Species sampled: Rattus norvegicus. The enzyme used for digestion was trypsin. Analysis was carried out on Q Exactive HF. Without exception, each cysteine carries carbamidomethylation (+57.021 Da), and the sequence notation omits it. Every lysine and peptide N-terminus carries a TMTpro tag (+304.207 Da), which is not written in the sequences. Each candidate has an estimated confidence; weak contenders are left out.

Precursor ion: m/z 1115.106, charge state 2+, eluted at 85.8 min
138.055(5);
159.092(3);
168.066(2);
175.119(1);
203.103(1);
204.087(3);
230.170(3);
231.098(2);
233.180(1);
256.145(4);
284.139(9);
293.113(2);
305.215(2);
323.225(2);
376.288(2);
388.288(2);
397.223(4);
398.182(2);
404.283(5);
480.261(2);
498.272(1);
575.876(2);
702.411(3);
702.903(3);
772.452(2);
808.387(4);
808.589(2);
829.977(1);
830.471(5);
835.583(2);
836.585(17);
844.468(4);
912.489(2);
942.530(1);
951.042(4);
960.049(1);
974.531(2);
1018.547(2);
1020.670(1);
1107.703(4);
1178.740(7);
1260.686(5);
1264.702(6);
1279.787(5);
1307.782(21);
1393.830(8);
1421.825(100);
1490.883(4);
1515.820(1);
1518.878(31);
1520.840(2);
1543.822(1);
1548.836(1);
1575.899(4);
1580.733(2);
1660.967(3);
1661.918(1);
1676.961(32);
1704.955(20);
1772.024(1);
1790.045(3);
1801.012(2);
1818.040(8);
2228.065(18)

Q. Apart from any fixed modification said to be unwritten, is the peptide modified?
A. None.

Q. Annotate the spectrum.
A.
- 808.387: y6
- 404.283: b1
- 836.585: b2
- 1020.670: b4
- 1107.703: b5
- 1178.740: b6
- 1307.782: b7
- 1421.825: b8
- 1518.878: b9
- 1704.955: b10
- 1818.040: b11
- 960.049: b12^2
- 293.113: y2-18
- 702.411: b8-18^2
- 702.903: b8-17^2
- 844.468: b10-17^2
- 1801.012: b11-17
- 951.042: b12-18^2
- 376.288: a1
- 808.589: a2
- 1279.787: a7
- 1393.830: a8
- 1490.883: a9
- 1676.961: a10
- 1790.045: a11
- 203.103: internal TE-28
- 231.098: internal TE
- 256.145: internal PW-28
- 284.139: internal PW
- 397.223: internal PWL
- 398.182: internal NPW
- 498.272: internal PWLT
- 159.092: imm. W
- 305.215: tag ion

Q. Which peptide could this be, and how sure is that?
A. VKPSSAENPWLTEY
Confidence: 99%